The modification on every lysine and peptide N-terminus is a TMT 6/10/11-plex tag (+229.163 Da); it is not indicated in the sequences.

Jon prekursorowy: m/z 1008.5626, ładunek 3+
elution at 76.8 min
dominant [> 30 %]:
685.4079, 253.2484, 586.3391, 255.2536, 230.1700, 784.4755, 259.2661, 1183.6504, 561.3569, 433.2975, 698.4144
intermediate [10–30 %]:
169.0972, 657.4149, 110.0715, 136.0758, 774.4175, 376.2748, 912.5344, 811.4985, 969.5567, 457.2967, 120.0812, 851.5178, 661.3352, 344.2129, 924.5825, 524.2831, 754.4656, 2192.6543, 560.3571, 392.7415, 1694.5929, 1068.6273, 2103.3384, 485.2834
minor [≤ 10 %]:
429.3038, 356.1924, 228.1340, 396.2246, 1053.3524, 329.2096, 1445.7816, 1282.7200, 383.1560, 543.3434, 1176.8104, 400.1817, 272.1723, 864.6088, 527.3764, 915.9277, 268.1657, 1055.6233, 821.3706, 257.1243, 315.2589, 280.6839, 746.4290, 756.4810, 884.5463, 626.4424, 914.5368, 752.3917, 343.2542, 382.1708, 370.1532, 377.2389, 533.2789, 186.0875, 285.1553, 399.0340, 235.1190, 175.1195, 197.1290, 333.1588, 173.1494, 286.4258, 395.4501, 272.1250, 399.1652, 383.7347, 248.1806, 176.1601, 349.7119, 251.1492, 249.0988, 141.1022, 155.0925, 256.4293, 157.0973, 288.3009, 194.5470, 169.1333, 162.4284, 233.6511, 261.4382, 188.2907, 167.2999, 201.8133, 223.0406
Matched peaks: {"y1 +K": 376.2748, "y2 +G": 433.2975, "y3 +Q": 561.3569, "y4 +H": 698.4144, "y4 2+": 349.7119, "y5 +I": 811.4985, "y6 +L": 924.5825, "y7 +M": 1055.6233, "b1 +N": 344.2129, "b2 +I": 457.2967, "b3 +E": 586.3391, "b4 +V": 685.4079, "b5 +V": 784.4755, "b6 +Q": 912.5344, "b7 +G": 969.5567, "b8 +V": 1068.6273, "b9 +D": 1183.6504, "b10 +V": 1282.7200, "b11 +Y": 1445.7816, "y3-H2O": 543.3434, "a2": 429.3038, "a4": 657.4149, "a5": 756.4810, "internal PA-CO": 141.1022, "internal GV": 157.0973, "internal PA": 169.0972, "internal QG": 186.0875, "internal VQ": 228.1340, "internal IH": 251.1492, "internal QQ": 257.1243, "internal PAV": 268.1657, "internal GVD": 272.1250, "internal VQG": 285.1553, "internal VQQ": 356.1924, "internal PAVQ": 396.2246, "internal QGVD": 400.1817, "internal PAVQQ": 524.2831, "imm(H)": 110.0715, "imm(Y)": 136.0758, "cleaved tag": 230.1700}
Candidates, best first: {"NIEVVQGVDVYPAVQQMLIHQGK": 0.99}
Calculated mass: 3022.6680 Da
Error: -0.7 ppm
Matched intensity: 59%
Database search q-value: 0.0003
Protein: Ubiquitin receptor RAD23 (KIW84_036252, A0A9D5B6S2)
Location: 29-51
Species: Pisum sativum
Stretches of unproven order: P12-Q16

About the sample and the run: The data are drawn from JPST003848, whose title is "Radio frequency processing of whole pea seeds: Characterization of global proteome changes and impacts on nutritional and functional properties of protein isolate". The sample was taken from Lathyrus oleraceus subsp. oleraceus. Sample details: material: seed protein isolate. The proteins were cleaved with trypsin. Data were collected on Q Exactive.